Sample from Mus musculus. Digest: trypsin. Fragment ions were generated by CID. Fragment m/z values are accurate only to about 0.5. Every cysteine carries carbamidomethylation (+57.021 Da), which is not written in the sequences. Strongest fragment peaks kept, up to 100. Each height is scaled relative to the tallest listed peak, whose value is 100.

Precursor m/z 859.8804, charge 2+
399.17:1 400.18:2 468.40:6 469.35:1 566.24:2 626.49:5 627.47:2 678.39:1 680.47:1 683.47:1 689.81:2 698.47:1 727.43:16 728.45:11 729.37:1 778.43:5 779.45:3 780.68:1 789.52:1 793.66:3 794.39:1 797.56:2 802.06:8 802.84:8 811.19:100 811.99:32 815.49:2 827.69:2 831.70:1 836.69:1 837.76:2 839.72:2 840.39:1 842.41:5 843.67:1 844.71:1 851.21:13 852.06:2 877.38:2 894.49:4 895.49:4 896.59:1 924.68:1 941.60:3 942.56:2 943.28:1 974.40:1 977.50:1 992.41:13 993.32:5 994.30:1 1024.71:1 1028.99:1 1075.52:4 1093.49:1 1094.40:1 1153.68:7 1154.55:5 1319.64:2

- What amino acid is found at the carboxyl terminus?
  Arginine, R.

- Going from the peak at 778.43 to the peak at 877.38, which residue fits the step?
  The spacing of 98.95 matches valine (V), whose residue mass is 99.07.

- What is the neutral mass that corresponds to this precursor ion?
  Neutral mass = 2 × (m/z − 1.00728) = 1717.746 Da.

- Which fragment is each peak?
  626.49 y5
727.43 y6
842.41 y7
941.60 y8
1153.68 y10
778.43 b7
877.38 b8
992.41 b9
468.40 b5-H3PO4
680.47 b7-H3PO4
894.49 b9-H3PO4
1075.52 b10-H2O
811.19 prec-H3PO4++
851.21 prec-H2O++
469.35 b5-H3PO4 isotope
627.47 y5 isotope
942.56 y8 isotope
993.32 b9 isotope
1154.55 y10 isotope

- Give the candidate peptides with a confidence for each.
  GGQRS(+79.97)PDVDTPEQPR (0.99)